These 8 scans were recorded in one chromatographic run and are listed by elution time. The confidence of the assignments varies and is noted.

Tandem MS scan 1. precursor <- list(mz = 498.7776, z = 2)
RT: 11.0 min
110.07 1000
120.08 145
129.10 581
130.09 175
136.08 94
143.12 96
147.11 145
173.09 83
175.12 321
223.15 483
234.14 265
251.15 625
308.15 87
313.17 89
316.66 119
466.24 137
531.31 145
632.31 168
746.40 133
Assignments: 110.07 = immonium H, 129.10 = y1-H2O, 130.09 = y1-NH3, 147.11 = y1, 223.15 = a2, 234.14 = y2, 251.15 = b2, 316.66 = b6-H2O 2+, 466.24 = b4, 531.31 = y5, 632.31 = b6-H2O, 746.40 = y7
Best match: HLTNPSLSK
Estimated confidence: 0.99

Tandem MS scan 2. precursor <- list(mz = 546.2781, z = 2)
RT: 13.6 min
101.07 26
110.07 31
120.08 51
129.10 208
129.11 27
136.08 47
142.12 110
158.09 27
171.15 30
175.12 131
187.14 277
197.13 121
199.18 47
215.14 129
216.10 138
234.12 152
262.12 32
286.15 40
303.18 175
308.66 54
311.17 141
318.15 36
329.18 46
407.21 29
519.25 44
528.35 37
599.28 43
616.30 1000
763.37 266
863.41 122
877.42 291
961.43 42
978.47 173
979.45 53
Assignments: 101.07 = immonium Q, 120.08 = immonium F, 158.09 = y1-NH3, 175.12 = y1, 187.14 = a2, 197.13 = b2-H2O, 215.14 = b2, 216.10 = internal TN, 234.12 = internal NF-CO, 262.12 = internal NF, 303.18 = y2, 308.66 = y5 2+, 311.17 = b3-H2O, 329.18 = b3, 519.25 = y4, 599.28 = y5-NH3, 616.30 = y5, 763.37 = y6, 877.42 = y7, 961.43 = y8-NH3, 978.47 = y8
Best match: ITNFPSEQR
Estimated confidence: 0.99

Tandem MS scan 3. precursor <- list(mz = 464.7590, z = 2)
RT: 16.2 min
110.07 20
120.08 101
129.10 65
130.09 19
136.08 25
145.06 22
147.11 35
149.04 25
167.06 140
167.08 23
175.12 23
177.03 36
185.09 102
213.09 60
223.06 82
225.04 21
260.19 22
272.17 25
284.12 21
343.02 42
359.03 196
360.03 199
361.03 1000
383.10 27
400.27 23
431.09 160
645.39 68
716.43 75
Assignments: 129.10 = y1-H2O, 130.09 = y1-NH3, 147.11 = y1, 185.09 = a2, 213.09 = b2, 260.19 = y2, 284.12 = b3, 645.39 = y7, 716.43 = y8
Best match: DPASGGIALK
Estimated confidence: 0.80

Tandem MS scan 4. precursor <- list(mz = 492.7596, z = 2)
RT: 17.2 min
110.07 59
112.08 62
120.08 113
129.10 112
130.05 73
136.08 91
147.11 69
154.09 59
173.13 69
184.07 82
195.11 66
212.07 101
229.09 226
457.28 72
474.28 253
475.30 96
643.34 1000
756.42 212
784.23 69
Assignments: 130.05 = y1-H2O, 212.07 = b2-NH3, 229.09 = b2, 643.34 = y5, 756.42 = y6
Best match: NNLPRLEE
Estimated confidence: 0.70

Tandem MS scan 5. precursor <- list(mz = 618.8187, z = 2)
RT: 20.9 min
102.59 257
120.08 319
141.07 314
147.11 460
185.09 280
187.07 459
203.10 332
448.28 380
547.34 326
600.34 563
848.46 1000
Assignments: 147.11 = y1, 185.09 = internal TT-H2O, 187.07 = b2, 203.10 = internal TT, 448.28 = y4, 547.34 = y5, 848.46 = y8
Best match: ADTTSDVVSLTK
Estimated confidence: 0.90

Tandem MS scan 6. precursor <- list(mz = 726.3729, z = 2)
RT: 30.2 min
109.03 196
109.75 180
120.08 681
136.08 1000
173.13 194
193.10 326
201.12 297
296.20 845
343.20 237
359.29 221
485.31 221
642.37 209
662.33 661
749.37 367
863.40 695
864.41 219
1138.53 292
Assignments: 120.08 = immonium F, 173.13 = a2, 201.12 = b2, 296.20 = b3-H2O, 662.33 = y6, 749.37 = y7, 863.40 = y8, 1138.53 = y10
Best match: LSIFQNSPTTSEK
Estimated confidence: 0.90

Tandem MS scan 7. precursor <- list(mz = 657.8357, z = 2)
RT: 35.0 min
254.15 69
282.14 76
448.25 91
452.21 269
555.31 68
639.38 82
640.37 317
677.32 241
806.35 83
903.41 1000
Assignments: 282.14 = b3-NH3, 448.25 = y4, 452.21 = y8 2+, 677.32 = y6, 806.35 = y7, 903.41 = y8
Best match: QAVLPENDVSSR
Estimated confidence: 0.90

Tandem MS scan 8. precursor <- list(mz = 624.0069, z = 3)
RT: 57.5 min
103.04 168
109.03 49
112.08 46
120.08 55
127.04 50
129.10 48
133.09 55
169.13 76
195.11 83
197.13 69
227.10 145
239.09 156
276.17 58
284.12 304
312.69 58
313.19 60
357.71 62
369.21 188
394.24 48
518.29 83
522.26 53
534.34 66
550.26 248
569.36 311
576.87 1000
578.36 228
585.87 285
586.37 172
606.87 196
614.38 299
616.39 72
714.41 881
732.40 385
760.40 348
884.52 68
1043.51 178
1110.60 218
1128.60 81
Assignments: 276.17 = y2, 284.12 = internal PEG, 357.71 = y6 2+, 518.29 = y4, 522.26 = b9 2+, 550.26 = b4, 714.41 = y6, 732.40 = a6, 760.40 = b6, 884.52 = y8, 1043.51 = b9, 1110.60 = y10
Best match: RYTEPIPEGIPVLETR
Estimated confidence: 0.90

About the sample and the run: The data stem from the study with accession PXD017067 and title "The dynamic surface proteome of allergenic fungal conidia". The protease used was trypsin. Acquisition instrument: Q Exactive.